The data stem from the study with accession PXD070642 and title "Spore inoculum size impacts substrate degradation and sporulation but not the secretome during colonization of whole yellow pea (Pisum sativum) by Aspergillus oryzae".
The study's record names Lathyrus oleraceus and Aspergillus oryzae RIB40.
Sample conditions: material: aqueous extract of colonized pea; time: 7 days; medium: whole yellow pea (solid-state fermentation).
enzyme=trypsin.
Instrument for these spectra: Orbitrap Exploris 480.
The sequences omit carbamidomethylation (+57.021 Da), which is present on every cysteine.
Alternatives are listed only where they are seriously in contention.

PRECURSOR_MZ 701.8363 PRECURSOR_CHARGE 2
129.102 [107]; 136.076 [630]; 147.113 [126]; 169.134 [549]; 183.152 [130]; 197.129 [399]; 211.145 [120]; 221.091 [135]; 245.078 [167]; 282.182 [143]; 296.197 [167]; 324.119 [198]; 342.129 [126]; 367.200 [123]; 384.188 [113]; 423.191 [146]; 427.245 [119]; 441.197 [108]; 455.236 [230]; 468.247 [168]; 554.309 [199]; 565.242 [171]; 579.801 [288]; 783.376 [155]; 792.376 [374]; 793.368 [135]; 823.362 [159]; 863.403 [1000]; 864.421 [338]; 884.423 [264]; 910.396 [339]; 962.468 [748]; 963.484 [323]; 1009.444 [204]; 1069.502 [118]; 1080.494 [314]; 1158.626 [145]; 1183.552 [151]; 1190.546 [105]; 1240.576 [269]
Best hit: EDPVVANLNCGSK 99%
Modifications: only the fixed ones; Precursor error: +1.6 ppm; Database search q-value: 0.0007; Source protein: Probable endo-xylogalacturonan hydrolase A (xghA, Q2UBD8); Residues: 354-366; Organism: Aspergillus oryzae; Measured neutral mass: 1401.658 Da; Order not shown by the fragments: E1-D2, N7-L8, N9-S12
What each peak is: 863.403 [y(8)]; 962.468 [y(9)]; 792.376 [y(7)]; 579.801 [y(11)^2]; 324.119 [b(3)-H2O]; 565.242 [y(5)]; 245.078 [b(2)]; 296.197 [int. PVV]; 423.191 [b(4)-H2O]; 342.129 [b(3)]; 147.113 [y(1)]; 441.197 [b(4)]; 129.102 [y(1)-H2O]